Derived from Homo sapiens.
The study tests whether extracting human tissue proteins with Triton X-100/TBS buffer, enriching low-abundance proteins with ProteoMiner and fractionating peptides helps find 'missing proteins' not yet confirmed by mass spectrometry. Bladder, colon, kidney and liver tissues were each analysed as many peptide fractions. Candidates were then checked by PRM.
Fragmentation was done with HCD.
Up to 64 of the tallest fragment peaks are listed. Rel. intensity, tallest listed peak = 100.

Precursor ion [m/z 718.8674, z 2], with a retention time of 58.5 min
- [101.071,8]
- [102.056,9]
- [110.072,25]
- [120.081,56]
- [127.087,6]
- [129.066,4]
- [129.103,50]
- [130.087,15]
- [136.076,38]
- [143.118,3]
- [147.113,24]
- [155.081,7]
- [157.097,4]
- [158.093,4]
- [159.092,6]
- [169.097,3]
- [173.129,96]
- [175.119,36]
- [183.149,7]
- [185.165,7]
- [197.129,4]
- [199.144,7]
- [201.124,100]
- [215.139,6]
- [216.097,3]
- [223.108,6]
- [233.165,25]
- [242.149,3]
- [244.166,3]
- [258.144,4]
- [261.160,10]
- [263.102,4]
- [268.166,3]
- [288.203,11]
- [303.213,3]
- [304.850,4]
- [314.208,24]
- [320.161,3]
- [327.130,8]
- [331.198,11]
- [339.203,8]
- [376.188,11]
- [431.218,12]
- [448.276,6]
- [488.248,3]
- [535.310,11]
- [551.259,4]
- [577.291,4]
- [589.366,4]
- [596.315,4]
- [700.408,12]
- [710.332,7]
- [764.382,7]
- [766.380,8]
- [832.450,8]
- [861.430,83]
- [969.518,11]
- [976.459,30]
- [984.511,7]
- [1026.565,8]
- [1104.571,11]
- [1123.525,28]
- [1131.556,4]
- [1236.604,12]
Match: SILFDPNDSSTLK, secure
Modified residues: none
Chemical formula: C63H101N15O23
Theoretical neutral mass: 1435.7195 Da
Share of listed intensity explained: 65%
Cleavages seen: 8 of 12
Organism: Homo sapiens
Precursor neutral mass: 1435.720 Da
Labelled peaks:
- [101.071,8] "?"
- [102.056,9] "?"
- [110.072,25] "?"
- [120.081,56] "imm. F"
- [127.087,6] "?"
- [129.066,4] "?"
- [129.103,50] "y1-H2O"
- [130.087,15] "y1-NH3"
- [136.076,38] "?"
- [143.118,3] "?"
- [147.113,24] "y1"
- [155.081,7] "?"
- [157.097,4] "?"
- [158.093,4] "?"
- [159.092,6] "?"
- [169.097,3] "?"
- [173.129,96] "a2"
- [175.119,36] "?"
- [183.149,7] "?"
- [185.165,7] "?"
- [197.129,4] "TL-H2O internal"
- [199.144,7] "?"
- [201.124,100] "b2"
- [215.139,6] "TL internal"
- [216.097,3] "?"
- [223.108,6] "?"
- [233.165,25] "LF-CO internal"
- [242.149,3] "?"
- [244.166,3] "?"
- [258.144,4] "?"
- [261.160,10] "LF internal"
- [263.102,4] "FD internal"
- [268.166,3] "?"
- [288.203,11] "?"
- [303.213,3] "?"
- [304.850,4] "?"
- [314.208,24] "b3"
- [320.161,3] "?"
- [327.130,8] "DPN internal"
- [331.198,11] "?"
- [339.203,8] "?"
- [376.188,11] "LFD internal"
- [431.218,12] "y8++"
- [448.276,6] "y4"
- [488.248,3] "?"
- [535.310,11] "y5"
- [551.259,4] "?"
- [577.291,4] "?"
- [589.366,4] "?"
- [596.315,4] "?"
- [700.408,12] "?"
- [710.332,7] "?"
- [764.382,7] "y7"
- [766.380,8] "?"
- [832.450,8] "?"
- [861.430,83] "y8"
- [969.518,11] "?"
- [976.459,30] "y9"
- [984.511,7] "?"
- [1026.565,8] "?"
- [1104.571,11] "?"
- [1123.525,28] "y10"
- [1131.556,4] "?"
- [1236.604,12] "y11"